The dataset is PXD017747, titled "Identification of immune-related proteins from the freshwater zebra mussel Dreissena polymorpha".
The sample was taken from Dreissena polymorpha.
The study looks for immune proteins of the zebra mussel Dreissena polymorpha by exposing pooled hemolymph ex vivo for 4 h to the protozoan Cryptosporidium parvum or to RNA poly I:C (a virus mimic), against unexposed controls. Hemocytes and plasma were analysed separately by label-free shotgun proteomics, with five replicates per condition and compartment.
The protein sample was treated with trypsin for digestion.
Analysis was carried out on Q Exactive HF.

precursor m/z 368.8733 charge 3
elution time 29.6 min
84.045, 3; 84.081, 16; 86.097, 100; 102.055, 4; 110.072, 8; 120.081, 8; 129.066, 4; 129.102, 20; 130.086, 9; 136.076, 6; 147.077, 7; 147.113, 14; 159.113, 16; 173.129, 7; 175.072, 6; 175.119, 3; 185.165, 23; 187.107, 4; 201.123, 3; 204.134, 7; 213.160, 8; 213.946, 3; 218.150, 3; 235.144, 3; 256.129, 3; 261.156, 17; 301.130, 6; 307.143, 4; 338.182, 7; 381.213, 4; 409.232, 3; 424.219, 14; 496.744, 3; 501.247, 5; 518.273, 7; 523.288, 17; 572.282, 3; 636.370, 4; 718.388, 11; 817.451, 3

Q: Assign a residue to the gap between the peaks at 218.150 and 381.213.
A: The spacing of 163.063 matches tyrosine (Y), whose residue mass is 163.063.

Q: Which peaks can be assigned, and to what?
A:
ion	m/z
y1 +K	147.11
y2 +A	218.15
y3 +Y	381.21
y4 +H	518.27
y6 +SI	718.39
y7 +V	817.45
y7 2+	409.23
b2 +IS	201.12
y1-H2O	129.10
y1-NH3	130.09
y4-NH3	501.25
a2	173.13
int. SS-CO	147.08
int. SV-CO	159.11
int. SS	175.07
int. SV	187.11
int. HY	301.13
int. SIH	338.18
Imm-K-NH3	84.08
Imm-L/I	86.10
Imm-H	110.07
Imm-Y	136.08

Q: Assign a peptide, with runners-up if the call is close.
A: ISSVSIHYAK
Conf.: high, 99%

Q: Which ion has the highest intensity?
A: mz=86.097; ion=Imm-L/I; description=the immonium ion of leucine or isoleucine

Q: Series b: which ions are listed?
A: b2.

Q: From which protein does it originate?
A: SRCR domain-containing protein (DPMN_026700, A0A9D4LT44), residues 265 to 274.